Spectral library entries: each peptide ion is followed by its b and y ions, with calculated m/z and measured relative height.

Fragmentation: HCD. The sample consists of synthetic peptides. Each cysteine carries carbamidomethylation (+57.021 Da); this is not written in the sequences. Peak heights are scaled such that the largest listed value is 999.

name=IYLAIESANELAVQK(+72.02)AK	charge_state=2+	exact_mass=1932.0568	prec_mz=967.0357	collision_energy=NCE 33
Product m/z,Intensity,annotation
147.113,355,y(1)
218.150,93,y(2)
277.155,999,b(2)
390.239,553,b(3)
418.266,290,y(3)
461.276,379,b(4)
546.325,287,y(4)
574.360,172,b(5)
645.393,270,y(5)
716.430,272,y(6)
829.514,214,y(7)
1072.600,258,y(9)
1104.557,61,b(10)
1143.637,163,y(10)
1217.641,60,b(11)
1230.669,430,y(11)
1359.711,498,y(12)
1387.747,63,b(13)
1472.796,231,y(13)
1543.833,150,y(14)
1656.917,113,y(15)

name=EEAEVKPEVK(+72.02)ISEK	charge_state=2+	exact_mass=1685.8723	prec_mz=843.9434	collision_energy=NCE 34
Product m/z,Intensity,annotation
147.113,157,y(1)
259.092,171,b(2)
276.155,145,y(2)
330.130,238,b(3)
363.187,190,y(3)
459.172,311,b(4)
476.271,165,y(4)
676.388,164,y(5)
1001.551,999,y(8)
1011.499,71,b(9)
1129.646,463,y(9)
1228.715,155,y(10)

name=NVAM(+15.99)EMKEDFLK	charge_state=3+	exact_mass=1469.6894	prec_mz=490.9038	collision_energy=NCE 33
Product m/z,Intensity,annotation
147.113,270,y(1)
214.119,508,b(2)
260.197,79,y(2)
285.156,59,b(3)
593.778,999,y(9)²⁺
629.296,832,y(10)²⁺
678.831,450,y(11)²⁺
1186.548,54,y(9)
1257.585,13,y(10)

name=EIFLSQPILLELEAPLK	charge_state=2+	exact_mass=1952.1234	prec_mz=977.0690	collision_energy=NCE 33
Product m/z,Intensity,annotation
147.113,813,y(1)
243.134,999,b(2)
260.197,313,y(2)
357.250,471,y(3)
390.202,582,b(3)
799.456,312,y(7)
1235.761,918,y(11)
1450.852,401,y(13)

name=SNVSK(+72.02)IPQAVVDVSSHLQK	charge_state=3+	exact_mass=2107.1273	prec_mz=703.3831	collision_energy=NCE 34
Product m/z,Intensity,annotation
147.113,165,y(1)
202.082,763,b(2)
275.171,56,y(2)
301.151,171,b(3)
388.183,44,b(4)
388.255,40,y(3)
457.241,22,y(8)²⁺
525.314,58,y(4)
588.299,56,b(5)
591.828,28,y(11)²⁺
612.346,61,y(5)
655.851,36,b(12)²⁺
655.857,36,y(12)²⁺
699.378,176,y(6)
701.383,81,b(6)
704.383,999,y(13)²⁺
705.385,124,b(13)²⁺
760.925,101,y(14)²⁺
798.436,157,b(7)
798.447,157,y(7)
913.474,282,y(8)
926.494,50,b(8)
997.531,43,b(9)
1012.542,397,y(9)
1111.611,195,y(10)
1182.648,279,y(11)
1310.695,38,b(12)
1310.706,38,y(12)
1407.759,406,y(13)
1409.763,109,b(13)
1520.843,34,y(14)

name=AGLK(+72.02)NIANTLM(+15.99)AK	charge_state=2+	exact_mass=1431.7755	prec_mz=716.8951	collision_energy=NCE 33
Product m/z,Intensity,annotation
129.066,232,b(2)
147.113,999,y(1)
218.150,601,y(2)
242.150,284,b(3)
442.266,217,b(4)
556.309,619,b(5)
764.397,814,y(7)
877.481,240,y(8)
991.524,418,y(9)

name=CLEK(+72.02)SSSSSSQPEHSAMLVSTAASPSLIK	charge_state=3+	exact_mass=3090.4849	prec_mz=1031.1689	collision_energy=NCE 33
Product m/z,Intensity,annotation
147.113,218,y(1)
260.197,176,y(2)
373.281,84,y(3)
557.366,918,y(5)
644.398,338,y(6)
715.435,301,y(7)
786.472,191,y(8)
887.520,233,y(9)
919.988,462,y(18)²⁺
974.552,999,y(10)
1073.620,477,y(11)
1114.565,156,y(22)²⁺
1158.081,287,y(23)²⁺
1186.704,425,y(12)
1201.597,342,y(24)²⁺
1245.113,498,y(25)²⁺
1317.745,259,y(13)
1345.171,307,y(26)²⁺
1388.782,185,y(14)
1409.692,103,y(27)²⁺
1475.814,287,y(15)
1612.873,197,y(16)
1838.968,243,y(18)

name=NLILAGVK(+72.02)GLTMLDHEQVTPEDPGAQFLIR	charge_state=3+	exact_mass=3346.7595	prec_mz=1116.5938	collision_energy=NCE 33
Product m/z,Intensity,annotation
175.119,141,y(1)
228.134,296,b(2)
288.203,19,y(2)
341.218,362,b(3)
454.302,58,b(4)
525.340,29,b(5)
548.355,16,y(4)
582.361,28,b(6)
676.414,22,y(5)
747.451,21,y(6)
901.525,999,y(8)
1016.552,41,y(9)
1149.065,26,y(20)²⁺
1234.118,54,y(22)²⁺
1242.648,300,y(11)
1334.176,66,y(23)²⁺
1343.695,140,y(12)
1412.221,48,y(25)²⁺
1442.764,68,y(13)
1447.740,37,y(26)²⁺
1570.822,34,y(14)
1836.924,22,y(16)

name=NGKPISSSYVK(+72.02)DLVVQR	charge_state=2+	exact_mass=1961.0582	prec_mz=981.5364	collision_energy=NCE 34
Product m/z,Intensity,annotation
172.072,62,b(2)
175.119,269,y(1)
303.178,68,y(2)
402.246,114,y(3)
614.398,263,y(5)
729.425,64,y(6)
929.541,83,y(7)
1028.610,120,y(8)
1191.673,138,y(9)
1278.705,176,y(10)
1365.737,233,y(11)
1452.769,466,y(12)
1565.853,124,y(13)
1662.906,999,y(14)

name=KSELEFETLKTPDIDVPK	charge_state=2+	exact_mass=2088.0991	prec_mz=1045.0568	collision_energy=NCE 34
Product m/z,Intensity,annotation
147.113,568,y(1)
244.166,261,y(2)
345.177,420,b(3)
458.261,435,y(4)
1631.853,999,y(14)

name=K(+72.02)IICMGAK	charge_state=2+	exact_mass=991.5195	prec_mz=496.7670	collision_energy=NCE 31
Product m/z,Intensity,annotation
147.113,344,y(1)
218.150,165,y(2)
275.171,427,y(3)
314.207,551,b(2)
359.685,58,b(5)²⁺
406.212,999,y(4)
423.714,32,b(7)²⁺
427.292,137,b(3)
566.242,7,y(5)
587.322,6,b(4)
679.327,4,y(6)

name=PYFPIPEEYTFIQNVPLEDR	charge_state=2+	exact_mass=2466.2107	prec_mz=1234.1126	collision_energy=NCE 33
Product m/z,Intensity,annotation
175.119,362,y(1)
261.123,999,b(2)
408.192,526,b(3)
505.245,526,b(4)
629.325,825,y(5)
728.394,163,y(6)
925.452,167,y(15)²⁺
970.495,383,y(8)
1083.579,264,y(9)
1230.648,216,y(10)
1331.695,244,y(11)
1623.801,150,y(13)
1849.897,943,y(15)

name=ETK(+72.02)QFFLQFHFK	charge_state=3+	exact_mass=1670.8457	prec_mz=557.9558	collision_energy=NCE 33
Product m/z,Intensity,annotation
147.113,317,y(1)
231.098,45,b(2)
294.181,526,y(2)
410.229,190,y(6)²⁺
431.214,49,b(3)
431.240,606,y(3)
483.763,116,y(7)²⁺
557.298,93,y(8)²⁺
559.272,199,b(4)
578.309,703,y(4)
621.327,57,y(9)²⁺
706.367,832,y(5)
763.377,53,b(11)²⁺
819.451,999,y(6)
966.520,370,y(7)
1113.588,208,y(8)

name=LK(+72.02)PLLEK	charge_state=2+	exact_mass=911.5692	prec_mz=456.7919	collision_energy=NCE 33
Product m/z,Intensity,annotation
147.113,215,y(1)
276.155,143,y(2)
300.192,36,y(5)²⁺
314.207,283,b(2)
389.239,286,y(3)
400.250,34,y(6)²⁺
411.260,63,b(3)
502.324,97,y(4)
524.344,31,b(4)
599.376,999,y(5)
799.492,82,y(6)